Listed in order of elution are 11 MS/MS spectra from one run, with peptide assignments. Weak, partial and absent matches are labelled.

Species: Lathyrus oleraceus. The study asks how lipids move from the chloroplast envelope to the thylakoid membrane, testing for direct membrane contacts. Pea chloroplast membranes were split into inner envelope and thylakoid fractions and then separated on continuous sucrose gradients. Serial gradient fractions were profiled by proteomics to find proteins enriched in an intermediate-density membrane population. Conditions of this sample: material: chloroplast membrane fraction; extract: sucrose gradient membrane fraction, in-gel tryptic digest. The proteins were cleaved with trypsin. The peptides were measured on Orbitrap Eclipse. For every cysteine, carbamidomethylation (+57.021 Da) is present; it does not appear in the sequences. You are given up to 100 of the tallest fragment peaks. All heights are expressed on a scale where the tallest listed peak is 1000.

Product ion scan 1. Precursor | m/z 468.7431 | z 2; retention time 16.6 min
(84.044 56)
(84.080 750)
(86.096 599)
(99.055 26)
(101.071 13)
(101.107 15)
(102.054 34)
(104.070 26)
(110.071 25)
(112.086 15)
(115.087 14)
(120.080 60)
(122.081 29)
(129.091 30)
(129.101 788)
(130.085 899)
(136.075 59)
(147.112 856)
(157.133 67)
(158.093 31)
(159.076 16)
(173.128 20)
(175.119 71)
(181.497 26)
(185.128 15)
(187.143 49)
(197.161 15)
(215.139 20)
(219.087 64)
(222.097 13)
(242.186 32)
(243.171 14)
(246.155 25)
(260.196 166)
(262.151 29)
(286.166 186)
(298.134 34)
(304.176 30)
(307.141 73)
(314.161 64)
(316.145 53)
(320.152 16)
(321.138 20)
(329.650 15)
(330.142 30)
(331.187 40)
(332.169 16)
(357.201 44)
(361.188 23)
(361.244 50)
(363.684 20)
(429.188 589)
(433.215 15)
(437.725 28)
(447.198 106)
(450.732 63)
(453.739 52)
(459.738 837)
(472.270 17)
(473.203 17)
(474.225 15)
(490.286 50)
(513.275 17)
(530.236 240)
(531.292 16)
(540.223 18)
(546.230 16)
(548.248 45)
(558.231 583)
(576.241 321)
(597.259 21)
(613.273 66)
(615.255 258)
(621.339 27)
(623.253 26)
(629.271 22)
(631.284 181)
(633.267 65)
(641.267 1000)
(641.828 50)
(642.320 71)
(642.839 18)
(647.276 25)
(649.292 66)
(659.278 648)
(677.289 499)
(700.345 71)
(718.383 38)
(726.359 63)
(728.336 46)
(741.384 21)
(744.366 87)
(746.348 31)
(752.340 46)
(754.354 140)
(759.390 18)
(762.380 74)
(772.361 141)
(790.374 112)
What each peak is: nothing assigned
Interpretation: unassigned

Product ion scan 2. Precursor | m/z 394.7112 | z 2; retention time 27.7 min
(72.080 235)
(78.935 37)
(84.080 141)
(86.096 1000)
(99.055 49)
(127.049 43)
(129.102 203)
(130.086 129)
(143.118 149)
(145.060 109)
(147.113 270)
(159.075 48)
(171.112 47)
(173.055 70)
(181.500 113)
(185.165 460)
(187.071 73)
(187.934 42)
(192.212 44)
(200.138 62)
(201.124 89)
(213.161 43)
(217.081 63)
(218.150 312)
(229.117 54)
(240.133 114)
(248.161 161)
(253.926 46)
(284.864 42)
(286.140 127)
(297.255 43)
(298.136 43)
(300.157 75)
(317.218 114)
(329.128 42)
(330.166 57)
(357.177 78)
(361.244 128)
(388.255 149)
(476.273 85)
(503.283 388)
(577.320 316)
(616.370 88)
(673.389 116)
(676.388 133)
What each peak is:
y1+ +K 147.113
y4+ +NEI 503.283
y5+ +I 616.370
y6+ +G 673.389
b2+ +DG 173.055
b3+ +I 286.140
y1-H2O+ 129.102
y1-NH3+ 130.086
a2+ 145.060
int. INE 357.177
Imm-K-NH3 84.080
Imm-L/I 86.096
Interpretation: DGINEIK - 25%; alternatively DGLNEIK - 25%

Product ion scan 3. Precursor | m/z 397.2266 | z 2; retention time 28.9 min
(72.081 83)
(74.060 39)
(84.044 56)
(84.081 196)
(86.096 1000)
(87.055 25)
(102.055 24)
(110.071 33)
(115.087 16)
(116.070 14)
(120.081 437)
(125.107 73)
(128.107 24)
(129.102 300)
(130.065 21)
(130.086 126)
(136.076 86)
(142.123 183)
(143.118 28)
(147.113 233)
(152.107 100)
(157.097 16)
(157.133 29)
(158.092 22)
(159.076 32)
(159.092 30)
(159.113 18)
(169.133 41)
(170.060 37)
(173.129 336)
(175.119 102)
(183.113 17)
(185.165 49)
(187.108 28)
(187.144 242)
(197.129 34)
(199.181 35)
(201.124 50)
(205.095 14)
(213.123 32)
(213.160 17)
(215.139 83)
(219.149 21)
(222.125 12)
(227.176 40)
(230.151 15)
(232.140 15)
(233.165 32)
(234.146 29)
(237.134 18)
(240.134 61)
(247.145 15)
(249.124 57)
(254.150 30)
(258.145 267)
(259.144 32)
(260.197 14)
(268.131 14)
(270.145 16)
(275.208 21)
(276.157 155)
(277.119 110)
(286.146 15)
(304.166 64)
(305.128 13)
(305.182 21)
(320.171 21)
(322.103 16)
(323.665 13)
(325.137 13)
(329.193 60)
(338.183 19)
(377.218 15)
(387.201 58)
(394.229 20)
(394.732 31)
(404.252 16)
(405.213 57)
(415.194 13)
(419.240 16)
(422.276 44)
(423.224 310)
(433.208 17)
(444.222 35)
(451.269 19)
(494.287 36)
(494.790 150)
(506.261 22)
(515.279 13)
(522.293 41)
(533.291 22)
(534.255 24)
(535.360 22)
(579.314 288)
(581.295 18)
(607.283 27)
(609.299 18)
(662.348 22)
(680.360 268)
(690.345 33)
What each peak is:
y1+ +K 147.113
y2+ +E 276.157
y3+ +F 423.224
y4+ +V 522.293
y5+ +G 579.314
y6+ +T 680.360
b2+ +LT 215.139
y1-H2O+ 129.102
y1-NH3+ 130.086
y2-H2O+ 258.145
y3-H2O+ 405.213
y6-H2O+ 662.348
b2-H2O+ 197.129
b3-H2O+ 254.150
a2+ 187.144
int. GV 157.097
int. TG 159.076
int. VF-CO 219.149
int. VF 247.145
int. FE-CO 249.124
int. FE 277.119
int. GVF 304.166
int. GVFE 433.208
Imm-V 72.081
Imm-T 74.060
Imm-E-H2O 84.044
Imm-K-NH3 84.081
Imm-L/I 86.096
Imm-E 102.055
Imm-F 120.081
Interpretation: LTGVFEK - 95%
PTMs: none

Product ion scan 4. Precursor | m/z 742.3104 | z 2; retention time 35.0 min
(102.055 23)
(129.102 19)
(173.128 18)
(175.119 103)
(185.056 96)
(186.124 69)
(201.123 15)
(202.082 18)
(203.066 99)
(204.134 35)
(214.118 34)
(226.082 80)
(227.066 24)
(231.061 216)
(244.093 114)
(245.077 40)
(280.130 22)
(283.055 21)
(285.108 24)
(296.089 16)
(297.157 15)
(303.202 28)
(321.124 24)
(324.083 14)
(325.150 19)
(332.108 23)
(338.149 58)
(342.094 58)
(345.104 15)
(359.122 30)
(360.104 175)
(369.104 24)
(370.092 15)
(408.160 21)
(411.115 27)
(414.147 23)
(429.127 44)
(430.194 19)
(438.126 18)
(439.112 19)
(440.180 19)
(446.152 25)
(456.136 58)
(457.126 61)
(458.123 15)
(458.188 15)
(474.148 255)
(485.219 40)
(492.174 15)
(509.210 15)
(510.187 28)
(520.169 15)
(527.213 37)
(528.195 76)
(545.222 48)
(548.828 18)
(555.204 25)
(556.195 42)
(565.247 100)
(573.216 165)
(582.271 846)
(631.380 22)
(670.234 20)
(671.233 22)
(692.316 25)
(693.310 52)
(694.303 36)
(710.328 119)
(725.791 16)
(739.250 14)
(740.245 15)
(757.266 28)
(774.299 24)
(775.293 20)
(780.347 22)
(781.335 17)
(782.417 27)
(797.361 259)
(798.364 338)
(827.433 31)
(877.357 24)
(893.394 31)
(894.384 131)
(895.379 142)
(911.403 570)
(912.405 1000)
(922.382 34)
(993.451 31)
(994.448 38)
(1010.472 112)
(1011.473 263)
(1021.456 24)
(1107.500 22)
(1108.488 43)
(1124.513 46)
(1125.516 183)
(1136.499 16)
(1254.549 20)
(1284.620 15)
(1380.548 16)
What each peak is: nothing assigned
Interpretation: none found

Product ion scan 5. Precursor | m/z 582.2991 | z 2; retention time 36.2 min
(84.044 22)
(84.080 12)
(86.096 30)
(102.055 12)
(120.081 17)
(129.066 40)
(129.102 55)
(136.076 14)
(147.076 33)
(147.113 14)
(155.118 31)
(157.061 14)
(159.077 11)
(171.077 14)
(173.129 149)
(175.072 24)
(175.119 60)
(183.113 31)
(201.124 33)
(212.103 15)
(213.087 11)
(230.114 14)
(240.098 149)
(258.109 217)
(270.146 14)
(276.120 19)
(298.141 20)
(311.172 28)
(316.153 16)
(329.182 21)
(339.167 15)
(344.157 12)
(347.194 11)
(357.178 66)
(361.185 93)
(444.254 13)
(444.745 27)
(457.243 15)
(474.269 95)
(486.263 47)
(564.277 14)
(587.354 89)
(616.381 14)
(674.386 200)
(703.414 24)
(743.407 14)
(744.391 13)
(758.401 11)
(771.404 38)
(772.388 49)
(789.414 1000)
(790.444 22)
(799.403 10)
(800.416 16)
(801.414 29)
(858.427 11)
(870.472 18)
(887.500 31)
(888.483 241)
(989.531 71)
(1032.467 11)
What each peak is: nothing assigned
Interpretation: unassigned

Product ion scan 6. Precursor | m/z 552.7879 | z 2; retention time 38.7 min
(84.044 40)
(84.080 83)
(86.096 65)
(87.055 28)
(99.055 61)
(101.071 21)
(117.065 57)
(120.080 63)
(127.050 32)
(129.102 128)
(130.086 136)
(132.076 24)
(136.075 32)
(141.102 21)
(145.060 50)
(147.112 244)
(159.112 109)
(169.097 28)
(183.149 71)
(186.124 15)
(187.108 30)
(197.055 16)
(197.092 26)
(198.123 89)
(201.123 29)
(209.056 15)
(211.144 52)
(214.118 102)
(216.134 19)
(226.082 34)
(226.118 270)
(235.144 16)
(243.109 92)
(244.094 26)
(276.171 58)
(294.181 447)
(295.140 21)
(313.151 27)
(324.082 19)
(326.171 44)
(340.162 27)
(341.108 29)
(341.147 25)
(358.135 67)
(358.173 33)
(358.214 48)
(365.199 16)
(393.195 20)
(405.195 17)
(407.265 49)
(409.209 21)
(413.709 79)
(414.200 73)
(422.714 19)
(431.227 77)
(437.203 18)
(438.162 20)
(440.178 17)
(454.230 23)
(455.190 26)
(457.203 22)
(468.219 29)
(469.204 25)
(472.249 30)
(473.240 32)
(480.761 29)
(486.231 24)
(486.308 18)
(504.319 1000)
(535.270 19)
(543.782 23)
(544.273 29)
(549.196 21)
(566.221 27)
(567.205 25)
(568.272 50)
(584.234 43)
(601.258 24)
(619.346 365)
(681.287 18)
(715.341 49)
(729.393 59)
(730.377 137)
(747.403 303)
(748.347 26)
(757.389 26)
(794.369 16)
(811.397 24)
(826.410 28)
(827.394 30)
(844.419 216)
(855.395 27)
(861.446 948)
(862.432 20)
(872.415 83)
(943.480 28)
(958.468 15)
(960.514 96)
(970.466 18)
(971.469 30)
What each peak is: nothing assigned
Interpretation: no reliable match

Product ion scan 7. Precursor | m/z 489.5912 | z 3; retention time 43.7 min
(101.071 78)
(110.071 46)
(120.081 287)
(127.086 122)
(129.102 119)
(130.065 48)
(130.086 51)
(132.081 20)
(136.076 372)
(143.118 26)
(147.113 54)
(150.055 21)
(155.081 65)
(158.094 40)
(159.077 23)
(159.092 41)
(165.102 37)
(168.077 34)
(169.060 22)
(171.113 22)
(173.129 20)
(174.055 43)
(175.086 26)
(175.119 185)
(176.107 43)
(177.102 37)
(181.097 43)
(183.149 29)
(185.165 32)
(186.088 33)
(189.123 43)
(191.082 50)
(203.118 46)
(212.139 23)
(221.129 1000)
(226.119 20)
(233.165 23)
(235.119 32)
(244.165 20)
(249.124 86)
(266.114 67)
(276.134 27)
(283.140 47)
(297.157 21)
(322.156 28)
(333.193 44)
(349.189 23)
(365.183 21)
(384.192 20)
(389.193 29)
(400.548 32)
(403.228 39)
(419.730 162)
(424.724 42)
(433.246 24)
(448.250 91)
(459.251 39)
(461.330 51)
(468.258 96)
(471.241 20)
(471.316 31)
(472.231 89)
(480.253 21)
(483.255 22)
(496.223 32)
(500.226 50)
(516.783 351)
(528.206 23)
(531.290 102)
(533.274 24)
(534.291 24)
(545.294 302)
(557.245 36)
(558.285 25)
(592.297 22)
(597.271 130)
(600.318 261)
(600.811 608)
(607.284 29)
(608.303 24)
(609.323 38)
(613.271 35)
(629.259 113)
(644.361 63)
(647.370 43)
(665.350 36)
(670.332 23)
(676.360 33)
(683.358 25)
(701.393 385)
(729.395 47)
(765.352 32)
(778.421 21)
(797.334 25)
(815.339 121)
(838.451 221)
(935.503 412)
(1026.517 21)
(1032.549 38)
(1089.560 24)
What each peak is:
y1+ +R 175.119
y3+ +VE 403.228
y4+ +Q 531.290
y6+ +GI 701.393
y7+ +H 838.451
y7++ 419.730
y8+ +P 935.503
y8++ 468.258
y9+ +P 1032.549
y9++ 516.783
y10++ +G 545.294
y11++ +Q 609.323
b2+ +TF 249.124
y1-NH3+ 158.094
y8-H2O++ 459.251
y11-H2O++ 600.318
y11-NH3++ 600.811
a2+ 221.129
a3+ 349.189
parent-H2O+++ 483.255
int. GP-CO 127.086
int. GI-CO 143.118
int. GP 155.081
int. GI 171.113
int. QG 186.088
int. PH 235.119
int. FQ 276.134
int. QGP 283.140
int. GPPH 389.193
Imm-Q 101.071
Imm-H 110.071
Imm-F 120.081
Interpretation: TFQGPPHGIQVER as its M+1 isotope - 90%
PTMs: none

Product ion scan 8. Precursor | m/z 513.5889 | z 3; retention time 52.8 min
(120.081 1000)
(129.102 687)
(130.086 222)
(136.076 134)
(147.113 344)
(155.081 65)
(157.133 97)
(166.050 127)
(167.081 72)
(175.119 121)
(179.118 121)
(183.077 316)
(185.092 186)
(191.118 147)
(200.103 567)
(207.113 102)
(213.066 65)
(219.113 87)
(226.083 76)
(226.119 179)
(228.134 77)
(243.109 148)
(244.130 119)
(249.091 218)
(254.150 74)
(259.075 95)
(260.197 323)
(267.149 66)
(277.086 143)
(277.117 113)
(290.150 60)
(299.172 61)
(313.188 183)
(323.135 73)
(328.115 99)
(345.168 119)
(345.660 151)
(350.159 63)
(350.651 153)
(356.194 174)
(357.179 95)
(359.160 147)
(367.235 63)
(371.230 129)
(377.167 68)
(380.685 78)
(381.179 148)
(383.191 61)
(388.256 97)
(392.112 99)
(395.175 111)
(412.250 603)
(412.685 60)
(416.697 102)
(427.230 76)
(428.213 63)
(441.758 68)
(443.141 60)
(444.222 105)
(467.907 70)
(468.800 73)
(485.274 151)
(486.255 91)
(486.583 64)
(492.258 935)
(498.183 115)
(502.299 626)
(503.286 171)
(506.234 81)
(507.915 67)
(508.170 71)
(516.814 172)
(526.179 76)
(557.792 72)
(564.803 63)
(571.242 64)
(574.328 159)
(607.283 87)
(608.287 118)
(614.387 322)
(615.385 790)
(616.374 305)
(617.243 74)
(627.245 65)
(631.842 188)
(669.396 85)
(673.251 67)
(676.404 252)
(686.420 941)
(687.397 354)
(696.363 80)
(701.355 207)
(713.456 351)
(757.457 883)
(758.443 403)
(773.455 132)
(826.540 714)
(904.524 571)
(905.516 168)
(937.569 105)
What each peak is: nothing assigned
Interpretation: none found

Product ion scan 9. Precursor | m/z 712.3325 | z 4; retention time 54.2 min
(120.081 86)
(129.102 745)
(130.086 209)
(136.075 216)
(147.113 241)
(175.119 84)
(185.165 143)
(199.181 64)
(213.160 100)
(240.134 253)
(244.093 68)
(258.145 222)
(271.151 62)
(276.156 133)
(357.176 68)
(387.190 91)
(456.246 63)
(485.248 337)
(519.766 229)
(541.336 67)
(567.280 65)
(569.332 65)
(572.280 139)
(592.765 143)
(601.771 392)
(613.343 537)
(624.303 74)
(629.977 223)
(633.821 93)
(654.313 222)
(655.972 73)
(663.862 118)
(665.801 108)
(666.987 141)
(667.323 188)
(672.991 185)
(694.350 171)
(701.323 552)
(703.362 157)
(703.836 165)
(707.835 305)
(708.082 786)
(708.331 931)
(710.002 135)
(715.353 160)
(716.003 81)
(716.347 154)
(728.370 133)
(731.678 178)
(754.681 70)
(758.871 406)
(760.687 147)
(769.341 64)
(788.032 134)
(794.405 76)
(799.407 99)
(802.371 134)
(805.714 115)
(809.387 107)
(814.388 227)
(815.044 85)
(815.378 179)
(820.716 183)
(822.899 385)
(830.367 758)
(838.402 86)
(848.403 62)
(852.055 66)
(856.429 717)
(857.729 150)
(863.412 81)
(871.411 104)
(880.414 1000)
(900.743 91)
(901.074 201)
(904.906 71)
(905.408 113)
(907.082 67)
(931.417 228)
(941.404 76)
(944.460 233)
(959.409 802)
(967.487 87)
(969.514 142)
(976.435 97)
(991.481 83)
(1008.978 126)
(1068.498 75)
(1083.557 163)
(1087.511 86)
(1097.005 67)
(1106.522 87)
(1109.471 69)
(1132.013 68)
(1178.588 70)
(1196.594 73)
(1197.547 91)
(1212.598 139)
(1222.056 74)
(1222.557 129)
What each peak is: nothing assigned
Interpretation: none found
Part of the spectrum fits: VLENLGADPNNIR, 2+, precursor 712.88. Ions: y1+ 175.119, b2+ 213.160, b4+ 456.246, b5+ 569.332, y5+ 613.343, y6+ 728.370, y7+ 799.407, y8+ 856.429, y9+ 969.514, y10+ 1083.557, y11+ 1212.598

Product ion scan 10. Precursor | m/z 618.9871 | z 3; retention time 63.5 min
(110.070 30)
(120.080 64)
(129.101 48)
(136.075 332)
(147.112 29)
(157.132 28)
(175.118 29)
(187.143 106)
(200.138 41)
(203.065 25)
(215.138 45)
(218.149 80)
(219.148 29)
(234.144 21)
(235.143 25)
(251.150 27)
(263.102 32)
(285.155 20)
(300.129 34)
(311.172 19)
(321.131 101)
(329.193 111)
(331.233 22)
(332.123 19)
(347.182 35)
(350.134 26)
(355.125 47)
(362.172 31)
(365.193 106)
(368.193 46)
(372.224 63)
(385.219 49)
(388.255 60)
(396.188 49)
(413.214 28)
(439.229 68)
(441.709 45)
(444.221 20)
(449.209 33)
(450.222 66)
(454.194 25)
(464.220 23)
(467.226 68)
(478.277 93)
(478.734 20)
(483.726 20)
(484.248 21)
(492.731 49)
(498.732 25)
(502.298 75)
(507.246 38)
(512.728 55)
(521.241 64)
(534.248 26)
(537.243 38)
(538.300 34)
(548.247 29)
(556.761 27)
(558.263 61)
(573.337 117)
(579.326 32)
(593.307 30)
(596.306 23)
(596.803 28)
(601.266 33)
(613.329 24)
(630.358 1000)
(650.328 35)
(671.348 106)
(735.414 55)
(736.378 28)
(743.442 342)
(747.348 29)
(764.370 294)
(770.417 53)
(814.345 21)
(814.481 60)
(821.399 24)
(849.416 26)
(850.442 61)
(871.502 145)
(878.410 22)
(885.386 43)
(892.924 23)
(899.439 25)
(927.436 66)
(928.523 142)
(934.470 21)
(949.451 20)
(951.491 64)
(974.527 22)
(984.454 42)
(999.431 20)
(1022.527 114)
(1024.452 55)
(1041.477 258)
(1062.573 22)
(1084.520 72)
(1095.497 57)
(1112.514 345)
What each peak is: nothing assigned
Interpretation: not identified

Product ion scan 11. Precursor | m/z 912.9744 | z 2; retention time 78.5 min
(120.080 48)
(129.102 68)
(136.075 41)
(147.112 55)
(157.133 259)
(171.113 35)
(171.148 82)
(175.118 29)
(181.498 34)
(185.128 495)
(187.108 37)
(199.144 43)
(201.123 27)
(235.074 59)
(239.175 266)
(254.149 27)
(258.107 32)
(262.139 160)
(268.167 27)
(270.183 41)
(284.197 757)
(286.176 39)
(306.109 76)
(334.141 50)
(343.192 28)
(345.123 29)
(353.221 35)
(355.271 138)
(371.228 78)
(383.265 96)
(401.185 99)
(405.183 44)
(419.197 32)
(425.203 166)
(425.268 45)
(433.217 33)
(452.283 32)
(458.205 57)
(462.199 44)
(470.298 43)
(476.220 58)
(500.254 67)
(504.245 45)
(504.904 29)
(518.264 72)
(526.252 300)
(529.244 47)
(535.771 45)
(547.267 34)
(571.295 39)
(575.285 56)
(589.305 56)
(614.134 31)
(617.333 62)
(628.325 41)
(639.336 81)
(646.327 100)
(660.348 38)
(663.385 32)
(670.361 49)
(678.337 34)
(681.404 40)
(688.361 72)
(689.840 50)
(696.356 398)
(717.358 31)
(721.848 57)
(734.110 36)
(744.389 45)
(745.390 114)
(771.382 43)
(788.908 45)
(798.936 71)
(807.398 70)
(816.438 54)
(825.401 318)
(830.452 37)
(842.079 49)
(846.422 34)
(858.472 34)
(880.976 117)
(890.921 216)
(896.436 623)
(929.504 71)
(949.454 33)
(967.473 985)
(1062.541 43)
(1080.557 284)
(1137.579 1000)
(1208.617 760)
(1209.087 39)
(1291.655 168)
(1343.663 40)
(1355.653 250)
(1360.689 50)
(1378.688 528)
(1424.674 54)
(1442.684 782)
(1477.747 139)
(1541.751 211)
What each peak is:
y1+ +K 147.112
y2+ +D 262.139
y3+ +Y 425.203
y4+ +T 526.252
y5+ +L 639.336
y6+ +G 696.356
y7+ +E 825.401
y8+ +A 896.436
y9+ +A 967.473
y10+ +L 1080.557
y11+ +G 1137.579
y12+ +A 1208.617
y13+ +M[Oxidation] 1355.653
y14+ +S 1442.684
y14++ 721.848
y15+ +V 1541.751
y15++ 771.382
b2+ +LA 185.128
b3+ +V 284.197
b4+ +V 383.265
b5+ +S 470.298
b6+ +M[Oxidation] 617.333
b8+ +AG 745.390
b9+ +L 858.472
b10+ +A 929.504
y1-H2O+ 129.102
y9-H2O+ 949.454
y10-H2O+ 1062.541
y13-CH4SO+ 1291.655
y14-CH4SO+ 1378.688
y14-H2O+ 1424.674
y15-CH4SO+ 1477.747
b5-H2O+ 452.283
b7-H2O+ 670.361
a2+ 157.133
a4+ 355.271
parent-CH4SO++ 880.976
int. AV 171.113
int. VV-CO 171.148
int. VS 187.108
int. VV 199.144
int. SM[Oxidation] 235.074
int. AEG 258.107
int. VVS-H2O 268.167
int. AVV 270.183
int. VVS 286.176
int. SM[Oxidation]A 306.109
int. VSM[Oxidation] 334.141
int. VSM[Oxidation]A 405.183
Imm-Y 136.075
Interpretation: LAVVSM[Oxidation]AGLAAEGLTYDK - 99%
PTMs: oxidation on M6